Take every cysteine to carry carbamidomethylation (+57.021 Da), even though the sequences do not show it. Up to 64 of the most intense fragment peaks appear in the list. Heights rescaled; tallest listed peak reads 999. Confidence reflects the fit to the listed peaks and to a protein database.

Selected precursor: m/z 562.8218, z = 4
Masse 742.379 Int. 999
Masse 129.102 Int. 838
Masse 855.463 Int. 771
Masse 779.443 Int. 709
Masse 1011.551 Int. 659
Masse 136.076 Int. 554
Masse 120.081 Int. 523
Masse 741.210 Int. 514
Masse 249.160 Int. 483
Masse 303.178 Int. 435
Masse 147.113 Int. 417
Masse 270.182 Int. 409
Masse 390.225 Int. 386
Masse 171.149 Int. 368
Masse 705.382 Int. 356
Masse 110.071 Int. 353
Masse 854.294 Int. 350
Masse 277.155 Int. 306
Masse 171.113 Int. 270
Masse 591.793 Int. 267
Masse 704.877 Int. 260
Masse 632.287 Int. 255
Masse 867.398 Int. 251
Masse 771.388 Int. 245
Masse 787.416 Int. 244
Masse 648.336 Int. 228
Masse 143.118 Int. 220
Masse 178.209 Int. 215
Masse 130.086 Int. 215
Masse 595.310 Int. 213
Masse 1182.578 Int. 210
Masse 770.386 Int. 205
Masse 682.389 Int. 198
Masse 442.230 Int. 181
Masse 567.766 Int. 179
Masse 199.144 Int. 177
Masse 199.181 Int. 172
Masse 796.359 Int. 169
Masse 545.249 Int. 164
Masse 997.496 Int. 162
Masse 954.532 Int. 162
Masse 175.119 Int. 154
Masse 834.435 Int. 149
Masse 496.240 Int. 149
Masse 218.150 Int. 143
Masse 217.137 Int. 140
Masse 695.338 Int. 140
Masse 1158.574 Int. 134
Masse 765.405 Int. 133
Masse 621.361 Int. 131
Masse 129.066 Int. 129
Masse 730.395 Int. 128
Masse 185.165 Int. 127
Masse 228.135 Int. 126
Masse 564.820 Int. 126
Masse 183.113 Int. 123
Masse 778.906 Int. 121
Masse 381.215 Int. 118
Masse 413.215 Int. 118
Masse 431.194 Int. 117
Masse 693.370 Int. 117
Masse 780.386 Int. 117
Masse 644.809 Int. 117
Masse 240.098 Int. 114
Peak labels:
  147.11 y1
  218.15 y2
  381.22 y3
  496.24 y4
  595.31 y5
  742.38 y6
  855.46 y7
  954.53 y8
  1011.55 y9
  129.10 y1-H2O
  130.09 y1-NH3
  270.18 IGV internal
  120.08 immonium F
  136.08 immonium Y
Hits: {"(ac)-VVKEIM(ox)IPRIGVIFVDYAK": 0.90}
Elemental formula: C106H174N24O27S | Theoretical neutral mass: 2247.2701 Da | Precursor error: -5.3 ppm | Intensity explained: 36% | Bond coverage: 9 of 18 | Observed mass: 2247.258 Da | Order taken from the database: V1-I10

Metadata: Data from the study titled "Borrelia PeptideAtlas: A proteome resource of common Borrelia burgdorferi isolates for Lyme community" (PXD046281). Sample species: Borreliella burgdorferi. Sample details: run type: fraction series; strain: B31-5A4; extract: total proteome, high pH reversed-phase fractionation; fraction: fraction 7.